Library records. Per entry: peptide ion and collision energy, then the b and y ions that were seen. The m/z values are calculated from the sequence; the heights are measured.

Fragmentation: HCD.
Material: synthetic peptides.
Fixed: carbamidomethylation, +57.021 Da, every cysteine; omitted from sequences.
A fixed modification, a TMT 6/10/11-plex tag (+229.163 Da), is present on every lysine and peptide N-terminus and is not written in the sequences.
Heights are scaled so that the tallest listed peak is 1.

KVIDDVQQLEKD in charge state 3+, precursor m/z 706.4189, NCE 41
(294.218 : 0.090) = b1++
(343.752 : 0.120) = b2++
(400.294 : 0.070) = b3++
(457.807 : 0.340) = b4++
(491.303 : 0.230) = y2
(515.321 : 1.000) = b5++
(564.855 : 0.140) = b6++
(587.428 : 0.110) = b1
(602.325 : 0.050) = y8++
(620.345 : 0.220) = y3
(628.884 : 0.220) = b7++
(692.914 : 0.110) = b8++
(733.429 : 0.250) = y4
(799.581 : 0.040) = b3
(861.488 : 0.160) = y5
(914.608 : 0.050) = b4
(989.547 : 0.050) = y6
(1029.635 : 0.300) = b5
(1128.703 : 0.100) = b6
(1203.642 : 0.050) = y8

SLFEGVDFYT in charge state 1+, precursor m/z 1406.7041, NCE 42
(317.202 : 1.000) = b1
(430.286 : 0.700) = b2
(577.355 : 0.380) = b3
(706.397 : 0.340) = b4
(763.419 : 0.280) = b5
(862.487 : 0.040) = b6
(977.514 : 0.160) = b7

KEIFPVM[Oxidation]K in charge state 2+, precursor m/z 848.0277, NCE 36
(376.276 : 0.647) = y1
(488.815 : 0.118) = b4++
(523.311 : 0.059) = y2
(586.876 : 0.118) = b6++
(587.428 : 0.471) = b1
(716.471 : 0.647) = b2
(719.432 : 0.294) = y4
(829.555 : 0.588) = b3
(866.501 : 0.118) = y5
(976.623 : 1.000) = b4
(1073.676 : 0.059) = b5
(1108.627 : 0.059) = y7
(1172.744 : 0.294) = b6
(1319.780 : 0.059) = b7

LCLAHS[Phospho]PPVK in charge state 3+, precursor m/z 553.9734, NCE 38
(286.702 : 0.250) = y3++
(335.228 : 0.460) = y4++
(343.254 : 0.100) = b1
(376.276 : 0.540) = y1
(412.736 : 0.120) = b5++
(475.344 : 0.230) = y2
(503.285 : 0.280) = b2
(572.397 : 1.000) = y3
(616.369 : 0.380) = b3
(669.450 : 0.460) = y4
(687.406 : 0.660) = b4
(824.465 : 0.050) = b5

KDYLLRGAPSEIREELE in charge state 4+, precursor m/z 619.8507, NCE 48
(148.060 : 0.200) = y1
(261.145 : 0.070) = y2
(294.218 : 0.060) = b1++
(351.731 : 1.000) = b2++
(416.601 : 0.070) = b6+++
(433.263 : 0.460) = b3++
(435.608 : 0.040) = b7+++
(459.287 : 0.070) = b8+++
(489.805 : 0.430) = b4++
(491.638 : 0.040) = b9+++
(520.648 : 0.060) = b10+++
(546.347 : 0.250) = b5++
(563.663 : 0.170) = b11+++
(587.428 : 0.020) = b1
(601.357 : 0.060) = b12+++
(624.397 : 0.040) = b6++
(653.391 : 0.020) = b13+++
(675.331 : 0.040) = y5
(702.455 : 0.100) = b2
(780.469 : 0.040) = b10++
(788.415 : 0.190) = y6
(844.990 : 0.120) = b11++
(865.518 : 0.020) = b3
(887.970 : 0.060) = y15++
(901.532 : 0.020) = b12++
(917.457 : 0.040) = y7
(978.602 : 0.030) = b4
(1004.490 : 0.090) = y8
(1101.542 : 0.150) = y9
(1172.579 : 0.020) = y10
(1229.601 : 0.090) = y11